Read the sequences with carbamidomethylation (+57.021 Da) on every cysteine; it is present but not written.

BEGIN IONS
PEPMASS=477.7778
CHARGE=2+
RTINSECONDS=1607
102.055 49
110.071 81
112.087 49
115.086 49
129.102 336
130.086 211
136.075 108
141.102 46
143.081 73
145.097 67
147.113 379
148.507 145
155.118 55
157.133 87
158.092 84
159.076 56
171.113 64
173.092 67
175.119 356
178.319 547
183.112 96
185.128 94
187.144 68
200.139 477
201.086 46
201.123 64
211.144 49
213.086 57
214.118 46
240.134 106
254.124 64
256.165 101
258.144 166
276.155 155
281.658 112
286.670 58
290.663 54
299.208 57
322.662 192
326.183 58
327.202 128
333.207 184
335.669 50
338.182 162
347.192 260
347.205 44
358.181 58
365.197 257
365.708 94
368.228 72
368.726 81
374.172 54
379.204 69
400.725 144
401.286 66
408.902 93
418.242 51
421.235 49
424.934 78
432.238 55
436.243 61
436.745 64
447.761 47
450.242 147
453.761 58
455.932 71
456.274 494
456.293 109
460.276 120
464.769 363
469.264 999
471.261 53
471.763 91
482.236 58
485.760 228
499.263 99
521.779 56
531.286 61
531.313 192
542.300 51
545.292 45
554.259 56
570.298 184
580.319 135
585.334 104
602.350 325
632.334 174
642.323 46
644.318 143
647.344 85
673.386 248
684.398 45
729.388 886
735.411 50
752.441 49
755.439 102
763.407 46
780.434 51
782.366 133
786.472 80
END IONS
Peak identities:
102.06  imm E
112.09  imm R-NH3
158.09  y1-NH3
175.12  y1
254.12  b2-NH3
368.23  y3-NH3
456.29  y4
469.26  precursor-NH3²⁺
482.24  b4-NH3
499.26  b4
542.30  a5
570.30  b5
585.33  y5
684.40  y6
752.44  a7
755.44  y7
763.41  b7-NH3
780.43  b7
Proposed peptide: (carb)-RAVEAPLR
Match confidence: moderate, 65%
Other candidates: something unlisted [very weak, 35%]
Precursor neutral mass: 953.541 Da

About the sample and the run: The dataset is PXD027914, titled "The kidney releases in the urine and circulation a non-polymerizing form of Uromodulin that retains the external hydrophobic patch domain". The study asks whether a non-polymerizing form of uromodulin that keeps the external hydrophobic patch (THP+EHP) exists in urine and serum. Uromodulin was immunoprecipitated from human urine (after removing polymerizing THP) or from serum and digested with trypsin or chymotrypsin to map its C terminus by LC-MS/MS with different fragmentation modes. Proteolysis was carried out with trypsin. Fragmentation used: HCD.